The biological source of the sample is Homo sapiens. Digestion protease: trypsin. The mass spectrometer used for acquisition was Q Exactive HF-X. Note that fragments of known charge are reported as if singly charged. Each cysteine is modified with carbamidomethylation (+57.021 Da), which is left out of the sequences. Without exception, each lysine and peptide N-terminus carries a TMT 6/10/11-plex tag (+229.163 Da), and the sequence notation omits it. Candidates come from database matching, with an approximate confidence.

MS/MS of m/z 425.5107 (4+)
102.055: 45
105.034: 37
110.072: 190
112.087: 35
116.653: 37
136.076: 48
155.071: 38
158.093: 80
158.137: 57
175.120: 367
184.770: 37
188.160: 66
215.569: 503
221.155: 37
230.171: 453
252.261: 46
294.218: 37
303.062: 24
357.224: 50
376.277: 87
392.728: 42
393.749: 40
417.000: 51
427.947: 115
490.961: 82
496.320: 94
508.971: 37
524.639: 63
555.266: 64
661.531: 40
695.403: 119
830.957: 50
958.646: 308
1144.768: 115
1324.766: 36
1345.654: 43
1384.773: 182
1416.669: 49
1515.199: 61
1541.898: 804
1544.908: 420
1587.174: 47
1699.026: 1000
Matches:
- KAKEHNER (fairly high)
Mods: only the fixed ones | Monoisotopic mass: 1698.0145 Da | Share of listed intensity explained: 41% | Bonds covered: 4 of 7 | Protein: Peptidyl-prolyl cis-trans isomerase FKBP5 (FKBP5, Q13451) | Location: 397-404 | Taxon: Homo sapiens
Peak identities: 102.055: imm(E), 110.072: imm(H), 112.087: imm(R-NH3), 158.093: y1-NH3, 175.120: y1, 230.171: intact tag, 294.218: b1 2+, 427.947: b5 3+, 508.971: b7 3+, 555.266: y4, 1144.768: b4, 1699.026: parent